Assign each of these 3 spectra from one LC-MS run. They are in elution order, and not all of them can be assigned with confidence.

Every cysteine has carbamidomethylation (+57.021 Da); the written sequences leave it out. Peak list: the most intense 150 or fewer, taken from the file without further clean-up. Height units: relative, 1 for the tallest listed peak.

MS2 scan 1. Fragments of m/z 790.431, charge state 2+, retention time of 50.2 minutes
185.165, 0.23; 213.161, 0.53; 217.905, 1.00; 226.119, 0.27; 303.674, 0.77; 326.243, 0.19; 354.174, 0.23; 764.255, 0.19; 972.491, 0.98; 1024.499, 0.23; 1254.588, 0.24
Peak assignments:
y9: 1024.499
b2: 213.161
b3: 326.243
a2: 185.165
Hits:
- LVIMVTHNPDLAEK: 0.60

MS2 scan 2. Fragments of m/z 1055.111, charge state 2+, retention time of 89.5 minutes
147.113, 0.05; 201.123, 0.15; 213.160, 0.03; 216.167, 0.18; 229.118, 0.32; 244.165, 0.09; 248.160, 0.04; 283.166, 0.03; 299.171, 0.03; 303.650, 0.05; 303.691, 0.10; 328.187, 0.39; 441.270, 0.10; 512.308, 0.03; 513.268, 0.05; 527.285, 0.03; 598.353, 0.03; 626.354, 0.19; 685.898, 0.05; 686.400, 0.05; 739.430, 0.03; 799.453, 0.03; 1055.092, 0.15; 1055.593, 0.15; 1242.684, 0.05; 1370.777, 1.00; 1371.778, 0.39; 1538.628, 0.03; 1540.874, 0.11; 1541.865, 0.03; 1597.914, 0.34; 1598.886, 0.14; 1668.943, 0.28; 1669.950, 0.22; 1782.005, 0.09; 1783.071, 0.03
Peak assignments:
y1: 147.113
y2: 248.160
y13: 1370.777
y13^2+: 685.898
y15: 1540.874
y16: 1597.914
y16^2+: 799.453
y17: 1668.943
y18: 1782.005
b2: 229.118
b3: 328.187
b4: 441.270
b5: 512.308
b7: 626.354
b8: 739.430
a2: 201.123
a7: 598.353
int IV: 213.160
int IAGG: 299.171
y13^2+ isotope: 686.400
y13 isotope: 1371.778
y15 isotope: 1541.865
y17 isotope: 1669.950
Hits:
- DIVIAGGIPATSRPVLMGITK: 0.90

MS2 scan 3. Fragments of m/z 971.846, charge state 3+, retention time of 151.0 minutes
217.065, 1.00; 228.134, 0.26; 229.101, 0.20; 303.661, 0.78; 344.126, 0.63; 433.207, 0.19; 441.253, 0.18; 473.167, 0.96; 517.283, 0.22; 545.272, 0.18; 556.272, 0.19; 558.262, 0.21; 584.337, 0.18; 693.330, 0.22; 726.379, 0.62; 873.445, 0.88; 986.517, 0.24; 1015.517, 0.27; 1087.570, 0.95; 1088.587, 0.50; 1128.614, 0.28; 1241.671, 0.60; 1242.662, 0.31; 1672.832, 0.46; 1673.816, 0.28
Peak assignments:
y3: 441.253
y4: 556.272
y6: 726.379
y7: 873.445
y8: 986.517
y9: 1087.570
y14: 1672.832
b6: 545.272
b10: 1015.517
b11: 1128.614
b12: 1241.671
int NL: 228.134
int PM: 229.101
int PMD: 344.126
int FGLD: 433.207
int PMDE: 473.167
Hits:
- LAMTGAIKDNLLPMDEITIFGLDFFK: 0.90

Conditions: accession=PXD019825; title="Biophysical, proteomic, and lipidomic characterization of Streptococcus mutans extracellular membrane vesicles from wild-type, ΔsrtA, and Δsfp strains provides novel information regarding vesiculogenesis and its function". The biological source of the sample is Streptococcus mutans serotype C. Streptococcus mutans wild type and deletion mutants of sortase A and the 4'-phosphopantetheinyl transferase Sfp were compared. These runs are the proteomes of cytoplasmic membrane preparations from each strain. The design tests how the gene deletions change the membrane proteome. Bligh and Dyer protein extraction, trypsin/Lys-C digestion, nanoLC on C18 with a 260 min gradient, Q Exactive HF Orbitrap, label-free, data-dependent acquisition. Conditions of this sample: material: cytoplasmic membrane; medium: Terleckyj defined medium; genotype: wild type. Cleavage enzyme: trypsin. The instrument in this experiment was Q Exactive HF.